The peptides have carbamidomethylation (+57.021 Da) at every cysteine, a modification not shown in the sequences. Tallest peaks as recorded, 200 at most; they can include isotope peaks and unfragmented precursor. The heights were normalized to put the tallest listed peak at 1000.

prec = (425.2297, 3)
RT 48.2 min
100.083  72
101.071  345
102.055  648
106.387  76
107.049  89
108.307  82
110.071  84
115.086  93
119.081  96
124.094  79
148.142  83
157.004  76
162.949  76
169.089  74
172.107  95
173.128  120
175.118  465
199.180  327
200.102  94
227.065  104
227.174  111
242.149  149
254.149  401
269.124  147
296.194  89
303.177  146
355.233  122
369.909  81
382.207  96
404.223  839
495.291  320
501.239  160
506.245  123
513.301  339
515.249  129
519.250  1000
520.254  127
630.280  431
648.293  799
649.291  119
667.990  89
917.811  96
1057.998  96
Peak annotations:
| m/z | ion |
|---|---|
| 175.118 | y1 +R |
| 303.177 | y2 +Q |
| 404.223 | y3 +T |
| 519.250 | y4 +D |
| 648.293 | y5 +E |
| 227.174 | b2 +IL |
| 355.233 | b3 +Q |
| 513.301 | b5 +AS |
| 501.239 | y4-18 |
| 630.280 | y5-18 |
| 515.249 | y9-18^2+ |
| 495.291 | b5-18 |
| 199.180 | a2 |
| 172.107 | int. QA-28 |
| 200.102 | int. QA |
| 242.149 | int. LQ |
| 101.071 | immonium Q |
| 102.055 | immonium E |
| 520.254 | y4 M+1 |
| 649.291 | y5 M+1 |
Shortlist:
* ILQASLEDTQR - 0.99
Mods: none | Calculated monoisotopic mass: 1272.6674 Da | Error: -0.1 ppm | Share of listed intensity explained: 74% | Bond coverage: 8 of 10 | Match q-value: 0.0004 | Residues whose order the peaks leave open: A4-S5

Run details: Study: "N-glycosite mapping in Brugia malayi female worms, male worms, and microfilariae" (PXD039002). Organism of origin: Brugia malayi. Sample details: material: whole worms; time: adult female; treatment: PNGase F deglycosylation in 18O water; extract: total tryptic peptides (no enrichment). Digestion protease: trypsin. Recorded with HCD fragmentation (instrument: Q Exactive).